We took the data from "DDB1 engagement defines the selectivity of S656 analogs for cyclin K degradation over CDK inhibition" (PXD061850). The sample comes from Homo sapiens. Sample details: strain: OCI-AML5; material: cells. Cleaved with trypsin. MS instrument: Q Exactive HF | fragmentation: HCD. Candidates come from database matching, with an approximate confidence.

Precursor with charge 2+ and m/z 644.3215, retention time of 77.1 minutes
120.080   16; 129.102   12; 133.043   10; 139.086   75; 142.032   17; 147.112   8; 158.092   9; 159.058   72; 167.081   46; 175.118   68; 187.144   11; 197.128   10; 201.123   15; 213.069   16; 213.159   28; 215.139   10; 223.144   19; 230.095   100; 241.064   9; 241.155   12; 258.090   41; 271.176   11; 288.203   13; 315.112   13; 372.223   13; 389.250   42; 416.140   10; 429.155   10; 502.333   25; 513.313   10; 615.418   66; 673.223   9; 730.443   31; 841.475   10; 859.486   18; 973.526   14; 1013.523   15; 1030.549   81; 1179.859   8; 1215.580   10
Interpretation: (+26)-C(cam)AGNEDIITLR
Certainty: 0.90
Cleavages seen: 9 of 10 | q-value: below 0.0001 | Protein's organism: Homo sapiens
Assigned peaks:
120.080   16 none; 129.102   12 none; 133.043   10 immonium C(cam); 139.086   75 none; 142.032   17 none; 147.112   8 none; 158.092   9 y1-NH3; 159.058   72 a1; 167.081   46 none; 175.118   68 y1; 187.144   11 internal IT-CO; 197.128   10 internal IT-H2O; 201.123   15 none; 213.069   16 none; 213.159   28 none; 215.139   10 internal IT; 223.144   19 none; 230.095   100 a2; 241.064   9 none; 241.155   12 none; 258.090   41 b2; 271.176   11 y2-NH3; 288.203   13 y2; 315.112   13 b3; 372.223   13 y3-NH3; 389.250   42 y3; 416.140   10 internal GNED; 429.155   10 b4; 502.333   25 y4; 513.313   10 none; 615.418   66 y5; 673.223   9 b6; 730.443   31 y6; 841.475   10 y7-H2O; 859.486   18 y7; 973.526   14 y8; 1013.523   15 y9-NH3; 1030.549   81 y9; 1179.859   8 none; 1215.580   10 none